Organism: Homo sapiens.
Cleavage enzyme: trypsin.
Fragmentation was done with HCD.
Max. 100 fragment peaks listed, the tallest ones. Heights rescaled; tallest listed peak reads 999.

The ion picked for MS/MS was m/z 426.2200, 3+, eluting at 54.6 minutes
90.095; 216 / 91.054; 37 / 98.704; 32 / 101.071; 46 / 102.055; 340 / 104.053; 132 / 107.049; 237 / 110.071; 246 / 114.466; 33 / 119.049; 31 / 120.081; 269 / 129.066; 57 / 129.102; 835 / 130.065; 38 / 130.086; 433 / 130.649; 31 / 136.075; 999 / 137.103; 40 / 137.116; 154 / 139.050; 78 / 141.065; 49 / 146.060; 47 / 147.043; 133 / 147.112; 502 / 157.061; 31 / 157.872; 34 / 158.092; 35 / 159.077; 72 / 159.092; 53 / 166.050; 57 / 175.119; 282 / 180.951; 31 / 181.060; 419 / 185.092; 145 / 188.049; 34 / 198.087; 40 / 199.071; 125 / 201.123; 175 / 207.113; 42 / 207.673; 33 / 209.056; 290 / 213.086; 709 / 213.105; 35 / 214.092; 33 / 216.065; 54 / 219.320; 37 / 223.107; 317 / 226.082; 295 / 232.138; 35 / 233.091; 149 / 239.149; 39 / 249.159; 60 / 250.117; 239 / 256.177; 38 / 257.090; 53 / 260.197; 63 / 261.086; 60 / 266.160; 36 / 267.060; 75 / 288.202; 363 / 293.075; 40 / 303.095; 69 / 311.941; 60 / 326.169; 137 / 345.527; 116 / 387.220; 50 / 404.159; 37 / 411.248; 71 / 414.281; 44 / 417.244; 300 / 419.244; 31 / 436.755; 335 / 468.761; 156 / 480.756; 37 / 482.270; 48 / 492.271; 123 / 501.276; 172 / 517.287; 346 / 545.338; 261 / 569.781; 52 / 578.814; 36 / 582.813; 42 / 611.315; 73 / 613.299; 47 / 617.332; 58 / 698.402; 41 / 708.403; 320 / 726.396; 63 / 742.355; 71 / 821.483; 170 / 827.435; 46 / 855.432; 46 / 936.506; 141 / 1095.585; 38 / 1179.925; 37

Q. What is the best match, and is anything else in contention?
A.
- ENPDIYKELR: 0.90

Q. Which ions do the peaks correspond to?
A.
* 175.119 = y1+
* 288.202 = y2+
* 417.244 = y3+
* 545.338 = y4+
* 708.403 = y5+
* 821.483 = y6+
* 411.248 = y6++
* 936.506 = y7+
* 468.761 = y7++
* 517.287 = y8++
* 158.092 = y1-NH3+
* 226.082 = b2-H2O+
* 102.055 = a1+
* 326.169 = internal PDI
* 617.332 = internal PDIYK
* 136.075 = immonium Y

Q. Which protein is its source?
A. WW domain-binding protein 11 (WBP11, Q9Y2W2), residues 99 to 108.